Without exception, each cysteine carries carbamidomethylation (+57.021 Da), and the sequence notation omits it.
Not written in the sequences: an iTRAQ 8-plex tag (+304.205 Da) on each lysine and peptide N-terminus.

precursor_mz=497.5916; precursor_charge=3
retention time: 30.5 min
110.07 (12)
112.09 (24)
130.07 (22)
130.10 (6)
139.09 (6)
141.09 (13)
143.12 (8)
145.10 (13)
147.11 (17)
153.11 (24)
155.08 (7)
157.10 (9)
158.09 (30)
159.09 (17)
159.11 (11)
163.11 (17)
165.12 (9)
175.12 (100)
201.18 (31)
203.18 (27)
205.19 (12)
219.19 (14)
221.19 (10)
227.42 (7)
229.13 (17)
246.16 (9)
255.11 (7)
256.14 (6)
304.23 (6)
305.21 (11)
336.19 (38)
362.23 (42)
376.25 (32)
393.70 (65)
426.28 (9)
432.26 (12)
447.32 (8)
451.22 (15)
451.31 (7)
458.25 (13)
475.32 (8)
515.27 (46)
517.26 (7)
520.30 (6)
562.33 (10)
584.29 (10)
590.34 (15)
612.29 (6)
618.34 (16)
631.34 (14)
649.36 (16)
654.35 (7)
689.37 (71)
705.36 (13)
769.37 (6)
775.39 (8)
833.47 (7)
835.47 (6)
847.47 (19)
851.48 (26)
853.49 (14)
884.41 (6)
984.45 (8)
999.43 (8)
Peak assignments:
* 175.12 = y1
* 393.70 = y6^2+
* 515.27 = y4
* 362.23 = b1
* 336.19 = y5^2+
* 158.09 = y1-17
* 112.09 = imm R-17
* 159.09 = imm W
* 451.22 = y7^2+
* 590.34 = b3
* 458.25 = y3
* 705.36 = b4
* 999.43 = y8-17
* 447.32 = a2
* 475.32 = b2
* 654.35 = y5-17
* 517.26 = b7^2+
* 155.08 = internal GP
* 769.37 = y6-17
* 884.41 = y7-17
Proposed peptide: GLDDDRGPWR
P(correct): 0.99
Chemical formula: C57[13C]7H99N20[15N]O20 | Calculated monoisotopic mass: 1489.7580 Da | Explained intensity: 43% | Backbone bonds with an ion: 8 of 9 | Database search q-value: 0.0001 | Protein match: Eukaryotic translation initiation factor 3 subunit A (EIF3A, A0A452EWF9) | Measured neutral mass: 1489.753 Da

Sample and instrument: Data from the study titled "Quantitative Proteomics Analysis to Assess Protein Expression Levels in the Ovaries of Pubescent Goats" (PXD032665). The sample was sourced from Capra hircus. Sample details: strain: Anhui white goat; material: ovary; itraq mix: prepubertal and pubertal ovaries. Digested with trypsin. Source instrument: Q Exactive HF.